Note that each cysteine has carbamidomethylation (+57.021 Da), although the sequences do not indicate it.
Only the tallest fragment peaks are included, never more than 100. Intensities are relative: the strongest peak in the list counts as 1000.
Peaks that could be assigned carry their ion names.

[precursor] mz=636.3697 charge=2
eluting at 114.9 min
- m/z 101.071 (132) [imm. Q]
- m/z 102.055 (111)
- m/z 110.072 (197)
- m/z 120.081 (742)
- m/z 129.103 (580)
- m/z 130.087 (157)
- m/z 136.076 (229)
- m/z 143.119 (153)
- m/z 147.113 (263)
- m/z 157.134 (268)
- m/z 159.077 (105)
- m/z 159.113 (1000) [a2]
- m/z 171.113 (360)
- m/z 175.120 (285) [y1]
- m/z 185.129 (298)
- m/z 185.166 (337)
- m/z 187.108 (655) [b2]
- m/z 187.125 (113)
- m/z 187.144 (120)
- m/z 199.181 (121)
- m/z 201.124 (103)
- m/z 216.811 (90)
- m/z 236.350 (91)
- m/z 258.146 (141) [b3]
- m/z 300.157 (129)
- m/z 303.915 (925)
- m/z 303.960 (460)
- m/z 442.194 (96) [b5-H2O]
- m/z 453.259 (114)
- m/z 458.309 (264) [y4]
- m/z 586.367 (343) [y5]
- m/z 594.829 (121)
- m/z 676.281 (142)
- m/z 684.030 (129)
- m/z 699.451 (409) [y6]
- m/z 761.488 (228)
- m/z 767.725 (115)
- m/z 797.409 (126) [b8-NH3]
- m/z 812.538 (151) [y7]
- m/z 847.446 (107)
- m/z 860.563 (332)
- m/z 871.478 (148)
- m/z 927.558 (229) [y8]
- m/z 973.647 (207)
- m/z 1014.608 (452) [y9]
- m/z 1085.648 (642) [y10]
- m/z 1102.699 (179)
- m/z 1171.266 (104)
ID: SVASDLLQGLLR
Conf.: 99%
Formula: C55H98N16O18
Monoisotopic mass: 1270.7245 Da
Intensity explained: 38%
Cleavages seen: 8 of 11
From protein: ATP-dependent RNA helicase homolog DQX1 (Dqx1, Q924H9)
Measured neutral mass: 1270.725 Da

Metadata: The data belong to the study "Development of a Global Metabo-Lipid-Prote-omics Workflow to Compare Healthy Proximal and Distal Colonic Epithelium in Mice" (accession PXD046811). The origin of the sample is Mus musculus. The sample: genotype: wild type; health: healthy. The digestion used trypsin. Acquisition details: instrument Q Exactive HF-X, fragmentation HCD.